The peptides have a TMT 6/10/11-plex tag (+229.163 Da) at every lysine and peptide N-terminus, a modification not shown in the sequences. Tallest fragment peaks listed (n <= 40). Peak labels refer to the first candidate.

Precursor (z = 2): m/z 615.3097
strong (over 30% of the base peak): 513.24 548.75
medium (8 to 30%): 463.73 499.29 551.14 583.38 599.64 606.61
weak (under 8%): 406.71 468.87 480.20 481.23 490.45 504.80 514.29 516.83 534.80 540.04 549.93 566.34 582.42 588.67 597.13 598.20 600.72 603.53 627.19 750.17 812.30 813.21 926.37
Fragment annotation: b6++ at 463.73, b2 at 480.20, b7++ at 513.24, b8++ at 548.75, b3 at 627.19, b5 at 812.30, b5 isotope at 813.21
Sequence: HIM[Oxidation]GQNVAD (almost certain)
Modified residues: oxidation on M3; Formula: C48[13C]4H85N14[15N]O17S; Calculated monoisotopic mass: 1228.6073 Da; Error: -2.0 ppm; Share of listed intensity explained: 64%; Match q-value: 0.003; Protein: Large ribosomal subunit protein uL18 (RPL5, P46777); Position in protein: 198-206

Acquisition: The sample comes from Homo sapiens. Experimental condition: strain: WM3918; material: melanoma cells; genotype: CRKL overexpression; extract: anti-V5 immunoprecipitation; multiplexed groups: V5-tagged CRKL bait (6 replicates) and untagged CRKL control (5 replicates). For digestion, trypsin was used. MS/MS on Orbitrap Fusion Lumos, fragmentation by CID. Expect fragment mass errors of up to 0.5 m/z.